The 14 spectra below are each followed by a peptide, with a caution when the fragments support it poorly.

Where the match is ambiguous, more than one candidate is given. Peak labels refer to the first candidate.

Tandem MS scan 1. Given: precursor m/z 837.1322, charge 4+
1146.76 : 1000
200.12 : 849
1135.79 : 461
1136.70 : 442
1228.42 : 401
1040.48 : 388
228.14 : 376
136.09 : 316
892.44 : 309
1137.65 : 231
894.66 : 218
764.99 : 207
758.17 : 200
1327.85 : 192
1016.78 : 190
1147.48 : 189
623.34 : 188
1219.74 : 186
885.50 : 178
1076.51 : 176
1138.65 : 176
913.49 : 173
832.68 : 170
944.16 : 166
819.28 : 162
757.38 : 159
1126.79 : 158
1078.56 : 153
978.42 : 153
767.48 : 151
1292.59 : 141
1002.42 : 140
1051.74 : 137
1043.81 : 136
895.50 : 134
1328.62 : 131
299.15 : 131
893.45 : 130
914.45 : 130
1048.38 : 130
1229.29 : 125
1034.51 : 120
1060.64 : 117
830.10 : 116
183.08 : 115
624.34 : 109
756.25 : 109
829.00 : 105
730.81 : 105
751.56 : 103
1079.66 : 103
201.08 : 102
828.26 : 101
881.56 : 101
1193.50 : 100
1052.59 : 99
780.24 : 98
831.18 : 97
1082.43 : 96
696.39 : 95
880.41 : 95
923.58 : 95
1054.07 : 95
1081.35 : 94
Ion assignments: -
Candidates: none found

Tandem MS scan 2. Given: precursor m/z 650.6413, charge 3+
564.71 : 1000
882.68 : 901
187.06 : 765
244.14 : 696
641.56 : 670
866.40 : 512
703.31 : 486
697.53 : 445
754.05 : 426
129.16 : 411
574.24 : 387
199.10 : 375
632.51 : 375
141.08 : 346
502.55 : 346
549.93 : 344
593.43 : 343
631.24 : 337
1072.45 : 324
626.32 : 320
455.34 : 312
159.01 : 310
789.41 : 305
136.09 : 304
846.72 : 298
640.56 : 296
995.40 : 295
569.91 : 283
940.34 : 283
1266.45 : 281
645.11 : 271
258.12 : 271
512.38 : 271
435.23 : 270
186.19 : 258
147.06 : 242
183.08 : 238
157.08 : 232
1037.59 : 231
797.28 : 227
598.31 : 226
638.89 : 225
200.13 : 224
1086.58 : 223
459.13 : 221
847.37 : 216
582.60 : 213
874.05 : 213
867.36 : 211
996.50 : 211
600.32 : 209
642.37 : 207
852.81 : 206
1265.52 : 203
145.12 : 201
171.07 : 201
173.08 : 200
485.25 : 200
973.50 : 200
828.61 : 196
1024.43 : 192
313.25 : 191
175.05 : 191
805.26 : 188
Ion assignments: 147.06 [y1 +K] | 244.14 [y2 +P] | 173.08 [y3++ +T] | 459.13 [y4 +N] | 574.24 [y5 +N(+0.98)] | 703.31 [y6 +E] | 866.40 [y7 +Y] | 995.40 [y8 +E] | 1265.52 [y11 +AAQ] | 697.53 [y12++ +K] | 754.05 [y13++ +L] | 789.41 [y14++ +A] | 846.72 [y15++ +D] | 882.68 [y16++ +A] | 940.34 [y17++ +D] | 187.06 [b2 +AD] | 258.12 [b3 +A] | 129.16 [y1-H2O] | 159.01 [a2] | 136.09 [imm(Y)] | 867.36 [y7 isotope] | 996.50 [y8 isotope]
Candidates:
1. ADADALKAAQEYEN(+0.98)NTPK	highly likely
2. ADADALKAAQEYENN(+0.98)TPK	less likely
The peaks do not settle the modification site.
Calculated monoisotopic mass: 1948.9014 Da | Matched intensity: 41% | Bond coverage: 15 of 17

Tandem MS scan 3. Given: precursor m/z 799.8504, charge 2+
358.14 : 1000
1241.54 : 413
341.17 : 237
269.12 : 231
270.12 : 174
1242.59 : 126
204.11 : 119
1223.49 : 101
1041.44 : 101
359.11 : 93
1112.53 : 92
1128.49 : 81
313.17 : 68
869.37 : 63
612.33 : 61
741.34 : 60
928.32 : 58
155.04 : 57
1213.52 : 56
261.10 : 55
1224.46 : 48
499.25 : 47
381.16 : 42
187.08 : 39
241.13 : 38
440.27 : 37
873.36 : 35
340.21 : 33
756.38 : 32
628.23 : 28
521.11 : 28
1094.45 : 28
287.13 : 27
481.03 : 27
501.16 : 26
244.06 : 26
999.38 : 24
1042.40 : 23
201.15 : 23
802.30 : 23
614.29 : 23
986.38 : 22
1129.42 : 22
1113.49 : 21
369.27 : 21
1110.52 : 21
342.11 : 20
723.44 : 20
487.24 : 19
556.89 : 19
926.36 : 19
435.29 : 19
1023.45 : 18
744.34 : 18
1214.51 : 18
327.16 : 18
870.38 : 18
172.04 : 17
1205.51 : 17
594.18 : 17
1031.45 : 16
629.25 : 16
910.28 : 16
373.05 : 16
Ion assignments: 204.11 [y2 +NA] | 261.10 [y3 +G] | 358.14 [y4 +P] | 487.24 [y5 +E] | 369.27 [b4] | 440.27 [b5 +A] | 612.33 [b7 +GD] | 1041.44 [b11] | 1112.53 [b12 +A] | 1241.54 [b13 +E] | 187.08 [y2-NH3] | 244.06 [y3-NH3] | 340.21 [y4-H2O] | 1023.45 [b11-H2O] | 1094.45 [b12-H2O] | 1223.49 [b13-H2O] | 756.38 [a8] | 341.17 [y4-NH3 or a4] | 359.11 [y4 isotope] | 1042.40 [b11 isotope] | 1113.49 [b12 isotope] | 1224.46 [b13-H2O isotope] | 1242.59 [b13 isotope]
Candidates:
1. LPSAAGDD(+57.02)AADAEPGNA	less likely
2. LPSAAGDDAAD(+57.02)AEPGNA	less likely
The peaks do not settle the modification site.

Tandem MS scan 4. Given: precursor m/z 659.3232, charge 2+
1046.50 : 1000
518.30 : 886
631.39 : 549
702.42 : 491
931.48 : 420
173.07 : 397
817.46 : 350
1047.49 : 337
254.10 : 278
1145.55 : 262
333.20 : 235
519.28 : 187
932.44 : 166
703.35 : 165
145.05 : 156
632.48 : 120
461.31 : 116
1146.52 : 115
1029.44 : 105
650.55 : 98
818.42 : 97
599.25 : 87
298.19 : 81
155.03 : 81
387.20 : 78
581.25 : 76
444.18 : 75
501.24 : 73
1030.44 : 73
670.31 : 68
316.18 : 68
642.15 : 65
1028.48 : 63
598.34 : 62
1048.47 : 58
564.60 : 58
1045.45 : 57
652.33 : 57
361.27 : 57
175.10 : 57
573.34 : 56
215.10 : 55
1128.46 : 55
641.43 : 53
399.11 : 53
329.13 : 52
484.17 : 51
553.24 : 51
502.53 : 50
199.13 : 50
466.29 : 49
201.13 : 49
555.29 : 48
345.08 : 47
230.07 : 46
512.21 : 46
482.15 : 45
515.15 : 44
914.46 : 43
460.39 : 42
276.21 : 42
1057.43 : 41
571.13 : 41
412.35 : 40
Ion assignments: 175.10 [y1 +R] | 276.21 [y2 +T] | 333.20 [y3 +G] | 461.31 [y4 +Q] | 518.30 [y5 +G] | 631.39 [y6 +L] | 702.42 [y7 +A] | 817.46 [y8 +N(+0.98)] | 931.48 [y9 +N] | 466.29 [y9++] | 1046.50 [y10 +D] | 1145.55 [y11 +V] | 573.34 [y11++] | 173.07 [b2 +AT] | 387.20 [b4 +VD] | 444.18 [y4-NH3] | 914.46 [y9-NH3] | 1028.48 [y10-H2O] | 1029.44 [y10-NH3] | 1128.46 [y11-NH3] | 155.03 [b2-H2O] | 254.10 [b3-H2O] | 484.17 [b5-NH3] | 598.34 [b6-H2O] | 599.25 [b6-NH3] | 670.31 [b7-NH3] | 145.05 [a2] | 650.55 [precursor-H2O++] | 519.28 [y5 isotope] | 632.48 [y6 isotope] | 703.35 [y7 isotope] | 818.42 [y8 isotope] | 932.44 [y9 isotope] | 1030.44 [y10-NH3 isotope] | 1047.49 [y10 isotope] | 1146.52 [y11 isotope]
Candidates:
1. ATVDNN(+0.98)ALGQGTR	highly likely
Calculated monoisotopic mass: 1316.6321 Da | Matched intensity: 83% | Bond coverage: 11 of 12

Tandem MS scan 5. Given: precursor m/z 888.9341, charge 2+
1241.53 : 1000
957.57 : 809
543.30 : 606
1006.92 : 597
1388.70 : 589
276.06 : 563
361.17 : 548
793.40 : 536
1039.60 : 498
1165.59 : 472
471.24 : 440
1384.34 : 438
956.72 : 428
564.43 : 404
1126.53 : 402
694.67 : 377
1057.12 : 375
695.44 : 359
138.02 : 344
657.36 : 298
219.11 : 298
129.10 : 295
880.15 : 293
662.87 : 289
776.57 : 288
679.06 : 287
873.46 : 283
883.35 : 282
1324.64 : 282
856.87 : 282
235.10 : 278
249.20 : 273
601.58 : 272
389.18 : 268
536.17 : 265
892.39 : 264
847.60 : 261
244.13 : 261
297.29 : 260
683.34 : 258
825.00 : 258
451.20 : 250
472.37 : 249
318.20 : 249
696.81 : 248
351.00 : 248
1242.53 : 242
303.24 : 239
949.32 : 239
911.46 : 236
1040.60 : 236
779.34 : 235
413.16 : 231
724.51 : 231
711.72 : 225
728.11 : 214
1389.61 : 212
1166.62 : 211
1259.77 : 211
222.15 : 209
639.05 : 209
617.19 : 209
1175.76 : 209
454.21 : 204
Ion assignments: 303.24 [y2 +QR] | 471.24 [y4 +PA] | 657.36 [y5 +W] | 956.72 [y7 +WI] | 413.16 [b4-H2O]
Candidates:
1. SLTESAC(+57.02)AWIWPAQR isolated at M+1	about even
2. LYLDTMQEVFSNTSK isolated at M+1	less likely
More than one sequence is compatible with the scan.

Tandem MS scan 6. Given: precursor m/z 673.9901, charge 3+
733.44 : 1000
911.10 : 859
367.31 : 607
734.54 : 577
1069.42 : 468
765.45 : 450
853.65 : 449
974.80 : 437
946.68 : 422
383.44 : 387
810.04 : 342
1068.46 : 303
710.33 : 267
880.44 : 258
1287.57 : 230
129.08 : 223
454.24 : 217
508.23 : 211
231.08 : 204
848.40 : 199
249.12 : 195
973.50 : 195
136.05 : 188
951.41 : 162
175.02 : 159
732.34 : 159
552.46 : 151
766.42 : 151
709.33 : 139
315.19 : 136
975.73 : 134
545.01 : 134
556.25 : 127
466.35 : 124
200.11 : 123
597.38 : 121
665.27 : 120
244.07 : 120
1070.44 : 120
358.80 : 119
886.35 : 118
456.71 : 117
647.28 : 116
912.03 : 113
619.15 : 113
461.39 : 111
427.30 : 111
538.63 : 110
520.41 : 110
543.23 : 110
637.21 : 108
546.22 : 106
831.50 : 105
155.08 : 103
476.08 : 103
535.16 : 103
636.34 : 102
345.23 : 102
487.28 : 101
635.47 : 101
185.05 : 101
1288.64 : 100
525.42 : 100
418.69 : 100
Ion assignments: 175.02 [y1 +R] | 345.23 [y3 +GL] | 508.23 [y4 +Y] | 636.34 [y5 +Q] | 733.44 [y6 +P] | 848.40 [y7 +D] | 487.28 [y12+++] | 810.04 [y13++ +C(+57.02)] | 853.65 [y14++ +S] | 911.10 [y15++ +D] | 946.68 [y16++ +A] | 974.80 [y17++ +G] | 129.08 [b2 +AG] | 200.11 [b3 +A] | 315.19 [b4 +D] | 732.34 [b7 +SC(+57.02)R(+14.02)] | 1287.57 [b12] | 635.47 [b12-H2O++] | 136.05 [imm(Y)] | 734.54 [y6 isotope]
Candidates:
1. AGADSC(+57.02)R(+14.02)PETLDPQYGLR	highly likely
Calculated monoisotopic mass: 2018.9480 Da | Matched intensity: 45% | Bond coverage: 13 of 17

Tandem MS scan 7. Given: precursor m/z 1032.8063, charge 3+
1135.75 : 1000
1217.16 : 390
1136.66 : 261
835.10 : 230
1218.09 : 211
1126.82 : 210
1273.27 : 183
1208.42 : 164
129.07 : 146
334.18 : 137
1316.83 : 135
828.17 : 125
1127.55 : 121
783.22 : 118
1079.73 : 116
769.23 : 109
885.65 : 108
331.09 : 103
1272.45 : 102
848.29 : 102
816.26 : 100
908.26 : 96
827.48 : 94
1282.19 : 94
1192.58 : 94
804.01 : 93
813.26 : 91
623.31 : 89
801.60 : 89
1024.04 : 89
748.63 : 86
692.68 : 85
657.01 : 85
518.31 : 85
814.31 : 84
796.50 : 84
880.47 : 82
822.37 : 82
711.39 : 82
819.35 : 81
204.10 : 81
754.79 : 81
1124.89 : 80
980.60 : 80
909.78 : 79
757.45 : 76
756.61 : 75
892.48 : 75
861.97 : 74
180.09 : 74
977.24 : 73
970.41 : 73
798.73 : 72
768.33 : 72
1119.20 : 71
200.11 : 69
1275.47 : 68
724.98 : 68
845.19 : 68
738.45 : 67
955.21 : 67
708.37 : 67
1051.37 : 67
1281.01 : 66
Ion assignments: 623.31 [y5] | 738.45 [y6 +D] | 892.48 [y8 +GP] | 1051.37 [y20++] | 1135.75 [y22++ +PA] | 757.45 [y22+++] | 1217.16 [y23++ +Y] | 1281.01 [y24++ +Q] | 1316.83 [y25++ +A] | 334.18 [b3 +ADF] | 827.48 [b7] | 769.23 [b14++] | 1273.27 [b25++] | 129.07 [y1-H2O] | 885.65 [y17-H2O++] | 518.31 [b5-H2O] | 1192.58 [b11-H2O]
Candidates:
1. ADFMAQYPATNVEVAGHTDSVGPDAYNQK	highly likely
Calculated monoisotopic mass: 3095.3931 Da | Matched intensity: 39% | Bond coverage: 11 of 28

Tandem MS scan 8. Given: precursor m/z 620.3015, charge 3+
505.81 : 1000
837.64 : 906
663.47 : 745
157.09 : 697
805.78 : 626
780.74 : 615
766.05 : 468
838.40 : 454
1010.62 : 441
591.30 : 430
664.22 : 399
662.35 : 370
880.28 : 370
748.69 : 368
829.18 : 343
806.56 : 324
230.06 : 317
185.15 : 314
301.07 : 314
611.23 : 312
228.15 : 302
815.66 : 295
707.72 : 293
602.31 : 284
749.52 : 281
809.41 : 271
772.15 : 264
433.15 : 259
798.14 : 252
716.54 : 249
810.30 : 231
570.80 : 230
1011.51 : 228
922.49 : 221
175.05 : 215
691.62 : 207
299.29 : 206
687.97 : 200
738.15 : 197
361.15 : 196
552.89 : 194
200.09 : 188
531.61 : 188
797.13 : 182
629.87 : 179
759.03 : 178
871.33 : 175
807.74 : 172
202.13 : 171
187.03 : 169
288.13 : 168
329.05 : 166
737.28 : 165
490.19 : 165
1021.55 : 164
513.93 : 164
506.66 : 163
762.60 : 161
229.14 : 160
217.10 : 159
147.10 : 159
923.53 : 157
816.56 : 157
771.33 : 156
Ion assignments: 175.05 [y1 +R] | 361.15 [y3 +GE] | 591.30 [y5 +SE(+14.02)] | 662.35 [y6 +A] | 809.41 [y7 +F] | 922.49 [y8 +L] | 1021.55 [y9 +V] | 687.97 [y12++ +DHT] | 716.54 [y13++ +G] | 766.05 [y14++ +V] | 815.66 [y15++ +V] | 230.06 [b3 +GGD] | 329.05 [b4 +V] | 737.28 [b8] | 157.09 [y1-H2O] | 202.13 [a3] | 923.53 [y8 isotope]
Candidates:
1. GGDVVGDHTVLFASE(+14.02)GER	more likely than not
2. GGDVVGDHTVLFASEGE(+14.02)R	less likely
The peaks do not settle the modification site.

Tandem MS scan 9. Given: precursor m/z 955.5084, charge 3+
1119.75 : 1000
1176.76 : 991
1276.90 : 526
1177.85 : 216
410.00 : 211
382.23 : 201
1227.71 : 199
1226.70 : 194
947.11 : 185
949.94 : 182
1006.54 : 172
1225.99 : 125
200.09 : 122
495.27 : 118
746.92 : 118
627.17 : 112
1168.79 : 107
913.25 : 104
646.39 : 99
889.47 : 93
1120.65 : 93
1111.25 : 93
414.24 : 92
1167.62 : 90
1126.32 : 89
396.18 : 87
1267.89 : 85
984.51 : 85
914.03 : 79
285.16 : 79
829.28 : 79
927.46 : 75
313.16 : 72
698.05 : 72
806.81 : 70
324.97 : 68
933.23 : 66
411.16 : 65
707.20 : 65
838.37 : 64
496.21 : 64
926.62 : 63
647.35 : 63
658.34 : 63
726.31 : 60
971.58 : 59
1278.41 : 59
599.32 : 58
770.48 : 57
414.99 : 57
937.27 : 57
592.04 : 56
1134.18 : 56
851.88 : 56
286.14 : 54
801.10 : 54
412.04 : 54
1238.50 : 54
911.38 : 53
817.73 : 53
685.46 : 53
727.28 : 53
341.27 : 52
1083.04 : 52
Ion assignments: 658.34 [y7] | 971.58 [y20++] | 1119.75 [y23++ +PKA] | 746.92 [y23+++] | 1176.76 [y24++ +N] | 1225.99 [y25++ +V] | 1276.90 [y26++ +T] | 889.47 [y27+++ +I] | 200.09 [b3 +AGA] | 313.16 [b4 +I] | 414.24 [b5 +T] | 627.17 [b7 +VN] | 1267.89 [y26-H2O++] | 396.18 [b5-H2O] | 495.27 [b6-H2O] | 599.32 [a7] | 949.94 [precursor-H2O+++]
Candidates:
1. AGAITVNPKADSSSVKVDQGPLAGANLGGK(+42.01)	less likely

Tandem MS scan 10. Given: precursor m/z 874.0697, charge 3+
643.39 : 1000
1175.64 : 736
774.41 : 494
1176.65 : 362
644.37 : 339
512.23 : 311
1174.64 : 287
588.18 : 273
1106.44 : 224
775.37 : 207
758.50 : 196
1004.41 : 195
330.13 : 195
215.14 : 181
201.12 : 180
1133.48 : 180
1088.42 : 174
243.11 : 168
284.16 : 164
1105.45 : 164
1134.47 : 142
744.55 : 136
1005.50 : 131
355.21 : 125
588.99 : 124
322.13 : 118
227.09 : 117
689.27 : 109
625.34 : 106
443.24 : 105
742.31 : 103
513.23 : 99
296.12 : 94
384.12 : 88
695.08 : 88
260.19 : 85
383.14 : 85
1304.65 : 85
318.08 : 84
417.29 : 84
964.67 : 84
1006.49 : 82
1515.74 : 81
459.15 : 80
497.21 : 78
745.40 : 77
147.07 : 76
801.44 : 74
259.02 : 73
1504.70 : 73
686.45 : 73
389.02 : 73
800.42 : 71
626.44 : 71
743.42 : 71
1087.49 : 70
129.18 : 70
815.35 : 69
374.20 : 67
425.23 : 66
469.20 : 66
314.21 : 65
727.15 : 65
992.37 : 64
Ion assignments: 147.07 [y1 +K] | 260.19 [y2 +I] | 374.20 [y3 +N] | 643.39 [y6 +PGD] | 322.13 [y6++] | 774.41 [y7 +M] | 1004.41 [y9 +MV] | 1133.48 [y10 +E] | 1515.74 [y14] | 758.50 [y14++] | 815.35 [y15++ +L] | 318.08 [b3 +TTD] | 417.29 [b4 +V] | 689.27 [b7 +TGN] | 425.23 [b8++ +C(+57.02)] | 992.37 [b9 +E(+14.02)] | 1105.45 [b10 +L] | 695.08 [b13++ +PEG] | 744.55 [b14++ +V] | 129.18 [y1-H2O] | 243.11 [y2-NH3] | 625.34 [y6-H2O] | 1087.49 [b10-H2O] | 1088.42 [b10-NH3] | 644.37 [y6 isotope] | 775.37 [y7 isotope] | 1005.50 [y9 isotope] | 1134.47 [y10 isotope]
Candidates:
1. TTDVTGNC(+57.02)E(+14.02)LPEGVEMVMPGDNIK	more likely than not
2. TTD(+14.02)VTGNC(+57.02)ELPEGVEMVMPGDNIK	less likely
The peaks do not settle the modification site.

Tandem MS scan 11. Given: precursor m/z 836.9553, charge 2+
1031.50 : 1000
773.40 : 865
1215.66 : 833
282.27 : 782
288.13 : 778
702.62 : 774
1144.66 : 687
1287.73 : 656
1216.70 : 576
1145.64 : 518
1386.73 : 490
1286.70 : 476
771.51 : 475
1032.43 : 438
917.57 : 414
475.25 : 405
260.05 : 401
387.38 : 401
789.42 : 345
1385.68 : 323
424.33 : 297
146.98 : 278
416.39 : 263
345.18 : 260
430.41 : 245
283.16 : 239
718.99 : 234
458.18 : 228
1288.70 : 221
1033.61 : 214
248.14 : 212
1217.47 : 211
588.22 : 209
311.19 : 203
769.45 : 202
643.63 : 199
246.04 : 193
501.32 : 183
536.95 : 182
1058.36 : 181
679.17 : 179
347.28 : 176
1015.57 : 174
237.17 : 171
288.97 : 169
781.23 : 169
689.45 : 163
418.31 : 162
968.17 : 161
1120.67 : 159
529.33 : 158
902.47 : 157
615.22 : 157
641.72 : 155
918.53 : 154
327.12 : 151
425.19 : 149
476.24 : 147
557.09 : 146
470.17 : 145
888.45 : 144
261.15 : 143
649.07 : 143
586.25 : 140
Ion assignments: 146.98 [y1 +K] | 248.14 [y2 +T] | 347.28 [y3 +V] | 418.31 [y4 +A] | 475.25 [y5 +G] | 588.22 [y6 +I] | 789.42 [y8 +SN] | 917.57 [y9 +Q] | 1031.50 [y10 +N] | 1144.66 [y11 +L] | 1215.66 [y12 +A] | 1286.70 [y13 +A] | 1385.68 [y14 +V] | 288.13 [b2 +IC(+71.04)] | 387.38 [b3 +V] | 458.18 [b4 +A] | 529.33 [b5 +A] | 260.05 [a2] | 501.32 [a5] | 476.24 [y5 isotope] | 918.53 [y9 isotope] | 1032.43 [y10 isotope] | 1145.64 [y11 isotope] | 1216.70 [y12 isotope]
Candidates:
1. IC(+71.04)VAALNQSNIGAVTK	more likely than not

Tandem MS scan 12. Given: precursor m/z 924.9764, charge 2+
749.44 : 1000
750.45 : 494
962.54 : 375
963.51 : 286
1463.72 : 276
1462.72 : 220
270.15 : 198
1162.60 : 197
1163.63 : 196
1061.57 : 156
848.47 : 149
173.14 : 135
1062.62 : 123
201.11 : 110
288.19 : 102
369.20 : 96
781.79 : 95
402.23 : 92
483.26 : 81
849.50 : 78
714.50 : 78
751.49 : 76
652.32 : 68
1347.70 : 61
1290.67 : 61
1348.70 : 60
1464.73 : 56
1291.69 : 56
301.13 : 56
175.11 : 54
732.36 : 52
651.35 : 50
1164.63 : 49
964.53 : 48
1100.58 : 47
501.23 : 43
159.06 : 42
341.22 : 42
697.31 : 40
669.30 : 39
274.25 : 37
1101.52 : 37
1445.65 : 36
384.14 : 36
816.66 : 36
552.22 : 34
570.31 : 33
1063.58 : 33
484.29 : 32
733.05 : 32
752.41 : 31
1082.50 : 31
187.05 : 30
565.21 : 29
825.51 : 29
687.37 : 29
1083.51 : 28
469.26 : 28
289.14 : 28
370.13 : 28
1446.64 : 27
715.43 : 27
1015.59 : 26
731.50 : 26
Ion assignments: 175.11 [y1 +R] | 274.25 [y2 +V] | 402.23 [y3 +Q] | 565.21 [y4 +Y] | 652.32 [y5 +S] | 749.44 [y6 +P] | 848.47 [y7 +V] | 962.54 [y8 +N] | 1061.57 [y9 +V] | 1162.60 [y10 +T] | 1290.67 [y11 +Q] | 1347.70 [y12 +G] | 1462.72 [y13 +N(+0.98)] | 781.79 [y14++ +V] | 201.11 [b2 +SI] | 288.19 [b3 +S] | 687.37 [b7] | 1100.58 [b11] | 384.14 [y3-H2O] | 732.36 [y6-NH3] | 1445.65 [y13-NH3] | 270.15 [b3-H2O] | 369.20 [b4-H2O] | 669.30 [b7-H2O] | 1082.50 [b11-H2O] | 173.14 [a2] | 370.13 [b4-H2O isotope] | 750.45 [y6 isotope] | 849.50 [y7 isotope] | 963.51 [y8 isotope] | 1062.62 [y9 isotope] | 1101.52 [b11 isotope] | 1291.69 [y11 isotope] | 1348.70 [y12 isotope] | 1446.64 [y13-NH3 isotope]
Candidates:
1. SISVN(+0.98)GQTVNVPSYQVR	about even
2. SISVNGQ(+0.98)TVNVPSYQVR	about even
3. SISVNGQTVN(+0.98)VPSYQVR	less likely
The peaks do not settle the modification site.

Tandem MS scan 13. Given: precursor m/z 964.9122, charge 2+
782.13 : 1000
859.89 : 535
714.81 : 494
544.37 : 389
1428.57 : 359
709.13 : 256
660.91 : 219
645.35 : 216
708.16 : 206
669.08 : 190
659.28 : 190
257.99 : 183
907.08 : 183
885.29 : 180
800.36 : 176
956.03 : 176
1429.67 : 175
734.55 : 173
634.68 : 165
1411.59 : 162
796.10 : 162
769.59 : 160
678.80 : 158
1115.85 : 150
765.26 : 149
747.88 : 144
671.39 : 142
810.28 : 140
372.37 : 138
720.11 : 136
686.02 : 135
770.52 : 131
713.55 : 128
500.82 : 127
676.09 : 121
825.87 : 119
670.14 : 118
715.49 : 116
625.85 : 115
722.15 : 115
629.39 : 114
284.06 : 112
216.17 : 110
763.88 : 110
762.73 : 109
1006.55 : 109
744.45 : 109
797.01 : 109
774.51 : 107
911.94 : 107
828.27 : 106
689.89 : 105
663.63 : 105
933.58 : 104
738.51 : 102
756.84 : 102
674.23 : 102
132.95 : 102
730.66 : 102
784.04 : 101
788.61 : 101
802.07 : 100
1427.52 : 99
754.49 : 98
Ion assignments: 544.37 [y5] | 659.28 [y6 +D] | 1428.57 [y14] | 714.81 [y14++] | 257.99 [b2 +AW] | 372.37 [b3 +N] | 1411.59 [y14-NH3] | 885.29 [y8-NH3 or a9] | 956.03 [precursor-H2O++] | 1429.67 [y14 isotope]
Candidates:
1. AWNEPGGNSNN(+0.98)QDPWGGK	less likely
2. AWNEPGGN(+0.98)SNNQDPWGGK	less likely
3. AWNEPGGNSNNQ(+0.98)DPWGGK	less likely
4. AWNEPGGNSN(+0.98)NQDPWGGK	less likely
The peaks do not settle the modification site.

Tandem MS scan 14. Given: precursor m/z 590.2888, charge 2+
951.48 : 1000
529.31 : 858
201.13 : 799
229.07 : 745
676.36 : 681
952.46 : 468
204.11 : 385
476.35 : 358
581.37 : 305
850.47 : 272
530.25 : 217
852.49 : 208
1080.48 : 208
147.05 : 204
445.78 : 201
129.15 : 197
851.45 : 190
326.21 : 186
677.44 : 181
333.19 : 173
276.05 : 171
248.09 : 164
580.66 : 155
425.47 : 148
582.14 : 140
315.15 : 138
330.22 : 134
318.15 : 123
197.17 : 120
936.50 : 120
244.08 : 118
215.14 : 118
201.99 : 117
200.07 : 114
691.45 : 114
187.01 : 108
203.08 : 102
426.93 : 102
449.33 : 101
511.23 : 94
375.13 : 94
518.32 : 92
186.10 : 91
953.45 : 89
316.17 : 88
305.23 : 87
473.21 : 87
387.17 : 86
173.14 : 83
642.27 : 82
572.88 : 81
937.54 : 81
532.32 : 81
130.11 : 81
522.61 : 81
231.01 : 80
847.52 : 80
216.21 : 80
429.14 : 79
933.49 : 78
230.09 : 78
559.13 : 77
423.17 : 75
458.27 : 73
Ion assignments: 147.05 [y1 +K] | 204.11 [y2 +G] | 333.19 [y3 +E] | 529.31 [y5 +PV] | 676.36 [y6 +F] | 850.47 [y7 +C(+71.04)] | 951.48 [y8 +T] | 476.35 [y8++] | 1080.48 [y9 +E] | 229.07 [b2 +VE] | 330.22 [b3 +T] | 847.52 [b7] | 129.15 [y1-H2O] | 186.10 [y2-H2O] | 315.15 [y3-H2O] | 933.49 [y8-H2O] | 201.13 [a2] | 581.37 [precursor-H2O++] | 530.25 [y5 isotope] | 677.44 [y6 isotope] | 851.45 [y7 isotope] | 952.46 [y8 isotope]
Candidates:
1. VETC(+71.04)FPVEGK	more likely than not

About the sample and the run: The proteins underwent trypsin digestion. Precursors were fragmented using HCD; instrument: Orbitrap Fusion. Expect fragment mass errors of up to 0.5 m/z.